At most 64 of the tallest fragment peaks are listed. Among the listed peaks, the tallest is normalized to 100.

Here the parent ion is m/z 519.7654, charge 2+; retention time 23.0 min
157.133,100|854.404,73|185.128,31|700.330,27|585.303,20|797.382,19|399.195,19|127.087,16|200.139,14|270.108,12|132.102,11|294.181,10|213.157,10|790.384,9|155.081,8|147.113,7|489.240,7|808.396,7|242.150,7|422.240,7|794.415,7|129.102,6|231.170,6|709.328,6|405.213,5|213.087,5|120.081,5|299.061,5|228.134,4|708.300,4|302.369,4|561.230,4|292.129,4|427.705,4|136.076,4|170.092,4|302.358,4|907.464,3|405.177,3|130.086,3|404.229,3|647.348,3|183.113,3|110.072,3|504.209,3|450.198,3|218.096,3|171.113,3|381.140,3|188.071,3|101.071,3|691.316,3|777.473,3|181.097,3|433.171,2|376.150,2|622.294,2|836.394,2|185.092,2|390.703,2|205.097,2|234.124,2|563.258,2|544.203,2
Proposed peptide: ALGPDYQFK
Certainty: 99%
Alternatives: nothing close
Mods: none
Formula: C49H71N11O14
Theoretical neutral mass: 1037.5182 Da
Mass error: -1.9 ppm
Share of listed intensity explained: 73%
Bond coverage: 7 of 8
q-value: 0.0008
Species: Legionella pneumophila
Observed mass: 1037.516 Da
Order taken from the database: A1-L2
What each peak is: 157.133 (a2), 854.404 (y7), 185.128 (b2), 700.330 (y5), 585.303 (y4), 797.382 (y6), 399.195 (y6(2+)), 127.087 (internal GP-28), 270.108 (internal GPD), 294.181 (y2), 155.081 (internal GP), 147.113 (y1), 242.150 (b3), 422.240 (y3), 129.102 (y1-18), 405.213 (y3-17), 213.087 (internal PD), 120.081 (immonium F), 292.129 (internal YQ), 427.705 (y7(2+)), 136.076 (immonium Y), 130.086 (y1-17), 404.229 (y3-18), 504.209 (internal PDYQ), 171.113 (internal LG), 101.071 (immonium Q), 433.171 (internal GPDY), 376.150 (internal PDY), 836.394 (y7-18), 185.092 (internal PD-28)

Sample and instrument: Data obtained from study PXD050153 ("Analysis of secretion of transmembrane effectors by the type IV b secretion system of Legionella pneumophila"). Organism: Legionella pneumophila. The study asks how transmembrane-domain effectors of Legionella pneumophila are secreted by the type IVb (Dot/Icm) secretion system. Bacterial crude membranes were separated on a sucrose density gradient into 12 fractions, and fractions were analysed by in-gel digestion and LC-MS/MS to profile effector localisation. Some inner membrane samples were urea-extracted before analysis. Peptides were produced with trypsin as the protease. The fragmentation method was HCD, and the measurements were made on Q Exactive.